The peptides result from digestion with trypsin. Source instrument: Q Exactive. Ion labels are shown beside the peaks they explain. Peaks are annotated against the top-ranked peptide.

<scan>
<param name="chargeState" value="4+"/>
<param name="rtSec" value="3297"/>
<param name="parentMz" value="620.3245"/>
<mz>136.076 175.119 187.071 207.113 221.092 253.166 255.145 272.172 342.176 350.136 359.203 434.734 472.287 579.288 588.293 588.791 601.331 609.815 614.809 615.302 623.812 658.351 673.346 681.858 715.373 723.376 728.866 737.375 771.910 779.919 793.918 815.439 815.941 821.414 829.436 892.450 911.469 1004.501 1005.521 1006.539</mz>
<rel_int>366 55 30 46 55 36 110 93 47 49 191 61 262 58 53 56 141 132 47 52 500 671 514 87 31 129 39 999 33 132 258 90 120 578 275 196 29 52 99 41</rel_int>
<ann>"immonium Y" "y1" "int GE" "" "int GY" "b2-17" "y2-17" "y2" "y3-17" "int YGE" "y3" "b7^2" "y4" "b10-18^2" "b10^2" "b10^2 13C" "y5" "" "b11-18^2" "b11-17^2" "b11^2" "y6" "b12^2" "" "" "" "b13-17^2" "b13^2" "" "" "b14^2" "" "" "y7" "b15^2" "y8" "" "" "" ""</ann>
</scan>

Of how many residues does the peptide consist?
A total of 22 residues.

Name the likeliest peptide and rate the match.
{"IRTPERDGYSAVQLAYGEISPR": "99%"}

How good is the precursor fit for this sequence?
We calculate m/z 620.3238, so the error is +1.1 ppm.

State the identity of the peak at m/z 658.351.
m/z 658.351 is y6: the last 6 residues (GEISPR), charge 1+.

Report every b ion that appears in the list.
b7, b10, b11, b12, b13, b14 and b15.

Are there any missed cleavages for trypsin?
Yes, 2: after R2 and R6.